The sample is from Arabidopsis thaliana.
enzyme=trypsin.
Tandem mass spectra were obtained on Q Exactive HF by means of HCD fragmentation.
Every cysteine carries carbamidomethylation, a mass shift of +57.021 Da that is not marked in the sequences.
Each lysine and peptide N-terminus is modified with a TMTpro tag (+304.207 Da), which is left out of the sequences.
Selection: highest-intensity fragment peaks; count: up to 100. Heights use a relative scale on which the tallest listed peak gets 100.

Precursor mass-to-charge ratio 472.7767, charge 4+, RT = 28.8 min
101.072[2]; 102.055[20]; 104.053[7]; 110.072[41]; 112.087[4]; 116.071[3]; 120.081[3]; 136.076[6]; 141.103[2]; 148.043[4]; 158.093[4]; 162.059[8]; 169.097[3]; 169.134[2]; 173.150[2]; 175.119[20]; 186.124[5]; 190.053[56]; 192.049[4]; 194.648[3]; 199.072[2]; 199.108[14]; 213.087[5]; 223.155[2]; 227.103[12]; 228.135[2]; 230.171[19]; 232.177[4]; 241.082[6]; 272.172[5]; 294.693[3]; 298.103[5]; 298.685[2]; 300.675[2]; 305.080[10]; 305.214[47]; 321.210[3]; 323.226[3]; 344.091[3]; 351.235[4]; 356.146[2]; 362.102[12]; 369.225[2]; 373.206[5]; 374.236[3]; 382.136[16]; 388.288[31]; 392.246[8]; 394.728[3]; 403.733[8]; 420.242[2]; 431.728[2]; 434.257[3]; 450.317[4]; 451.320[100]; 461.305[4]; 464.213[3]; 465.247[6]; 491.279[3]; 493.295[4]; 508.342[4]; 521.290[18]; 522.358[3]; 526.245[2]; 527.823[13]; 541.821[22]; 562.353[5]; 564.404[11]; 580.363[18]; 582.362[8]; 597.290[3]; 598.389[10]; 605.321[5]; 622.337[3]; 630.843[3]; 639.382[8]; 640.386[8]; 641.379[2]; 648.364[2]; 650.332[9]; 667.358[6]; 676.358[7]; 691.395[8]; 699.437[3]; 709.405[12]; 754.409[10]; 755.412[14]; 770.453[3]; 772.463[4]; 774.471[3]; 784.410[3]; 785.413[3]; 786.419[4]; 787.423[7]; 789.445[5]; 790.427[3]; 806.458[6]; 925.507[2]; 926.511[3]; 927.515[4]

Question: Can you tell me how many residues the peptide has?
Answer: Residue count: 8.

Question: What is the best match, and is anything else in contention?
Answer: SEEKPEEK
Posterior probability: 99%
Lower-ranked matches: -

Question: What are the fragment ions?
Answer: y1 451.32 | y2 580.36 | y3 709.41 | y4 806.46 | y4^2+ 403.73 | b1 392.25 | b2 521.29 | b3 650.33 | b4^2+ 541.82 | y2-H2O 562.35 | y3-H2O 691.40 | y4-H2O^2+ 394.73 | a2 493.30 | a3 622.34 | internal PEE 356.15 | Imm-E 102.06 | cleaved tag 305.21

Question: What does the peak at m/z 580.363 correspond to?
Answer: The ion y2 accounts for m/z 580.363: the last 2 residues (EK), charge 1+.

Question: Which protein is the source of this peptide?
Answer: Patellin-1 (PATL1, Q56WK6), residues 178 to 185; it is shared, with other genes numbering 3.